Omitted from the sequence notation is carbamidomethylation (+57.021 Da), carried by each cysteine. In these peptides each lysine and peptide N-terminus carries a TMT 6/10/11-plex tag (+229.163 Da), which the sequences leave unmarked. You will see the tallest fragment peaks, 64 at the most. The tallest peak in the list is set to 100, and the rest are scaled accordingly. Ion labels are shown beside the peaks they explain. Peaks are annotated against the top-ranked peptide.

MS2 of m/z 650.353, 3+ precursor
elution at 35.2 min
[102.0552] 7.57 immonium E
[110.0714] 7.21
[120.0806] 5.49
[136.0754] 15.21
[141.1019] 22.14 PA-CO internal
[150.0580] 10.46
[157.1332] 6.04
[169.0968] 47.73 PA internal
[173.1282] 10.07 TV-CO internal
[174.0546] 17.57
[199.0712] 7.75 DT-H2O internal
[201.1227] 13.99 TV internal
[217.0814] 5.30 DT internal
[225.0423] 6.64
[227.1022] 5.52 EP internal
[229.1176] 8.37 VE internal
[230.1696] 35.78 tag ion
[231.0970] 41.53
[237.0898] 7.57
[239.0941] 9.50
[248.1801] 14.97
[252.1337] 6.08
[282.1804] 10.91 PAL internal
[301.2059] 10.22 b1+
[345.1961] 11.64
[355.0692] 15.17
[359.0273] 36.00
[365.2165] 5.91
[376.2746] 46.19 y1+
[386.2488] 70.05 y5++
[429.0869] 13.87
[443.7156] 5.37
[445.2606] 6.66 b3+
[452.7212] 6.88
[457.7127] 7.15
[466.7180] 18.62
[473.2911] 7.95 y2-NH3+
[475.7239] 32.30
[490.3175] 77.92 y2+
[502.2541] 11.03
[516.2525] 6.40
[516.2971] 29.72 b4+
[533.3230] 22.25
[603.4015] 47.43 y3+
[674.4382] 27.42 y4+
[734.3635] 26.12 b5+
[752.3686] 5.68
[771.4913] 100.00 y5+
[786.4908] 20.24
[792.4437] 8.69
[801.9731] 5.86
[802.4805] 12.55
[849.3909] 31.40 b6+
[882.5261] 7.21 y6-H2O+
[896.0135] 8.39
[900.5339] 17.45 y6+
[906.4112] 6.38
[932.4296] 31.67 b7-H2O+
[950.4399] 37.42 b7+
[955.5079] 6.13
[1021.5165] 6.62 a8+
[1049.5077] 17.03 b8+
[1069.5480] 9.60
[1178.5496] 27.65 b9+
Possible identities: {"ASGAW(diox)DTVEPALNK": "90%"}
Mods: dioxidation on W5
Theoretical neutral mass: 1948.0308 Da
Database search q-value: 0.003
Protein match: Alcohol dehydrogenase (DQK91_04400, A0A6P1ZLB7)
Residues: 59-72
Order taken from the database: S2-G3

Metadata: Species: Oceanidesulfovibrio marinus. Experimental condition: run type: fraction series; strain: CS1; material: cells. The digesting enzyme was trypsin. Run on Q Exactive Plus, fragmented with HCD.